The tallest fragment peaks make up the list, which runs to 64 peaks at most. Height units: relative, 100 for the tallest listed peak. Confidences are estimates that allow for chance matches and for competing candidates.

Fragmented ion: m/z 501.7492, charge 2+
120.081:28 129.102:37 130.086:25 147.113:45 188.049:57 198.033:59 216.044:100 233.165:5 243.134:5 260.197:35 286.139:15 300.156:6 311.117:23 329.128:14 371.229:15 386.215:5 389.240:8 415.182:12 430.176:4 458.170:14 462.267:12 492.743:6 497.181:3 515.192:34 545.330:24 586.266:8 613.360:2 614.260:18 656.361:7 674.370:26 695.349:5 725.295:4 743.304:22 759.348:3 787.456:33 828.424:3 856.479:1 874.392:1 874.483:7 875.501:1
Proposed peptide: (pyro)-QNLQM(ox)EIK (confidence 0.90)
Modifications: cyclisation to pyroglutamate on the N-terminus and oxidation on M5
Elemental formula: C42H71N11O15S
Cleavages seen: 3 of 7
Precursor neutral mass: 1001.484 Da
Residues whose order the peaks leave open: Q1-M5
Peak annotations: 129.102: y(1)-H2O, 130.086: y(1)-NH3, 147.113: y(1), 260.197: y(2), 371.229: y(3)-H2O, 389.240: y(3), 492.743: parent-H2O 2+, 586.266: a(5), 614.260: b(5), 725.295: b(6)-H2O, 743.304: b(6)

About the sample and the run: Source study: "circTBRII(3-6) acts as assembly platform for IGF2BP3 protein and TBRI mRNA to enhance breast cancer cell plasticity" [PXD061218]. Species sampled: Homo sapiens. Recorded for this sample: strain: MDA-MB-231; material: cell lysate; extract: RNA pull-down with biotinylated antisense probe, on-bead tryptic digest. Digestion enzyme: trypsin. Instrument: Orbitrap Exploris 480 (fragmentation by HCD).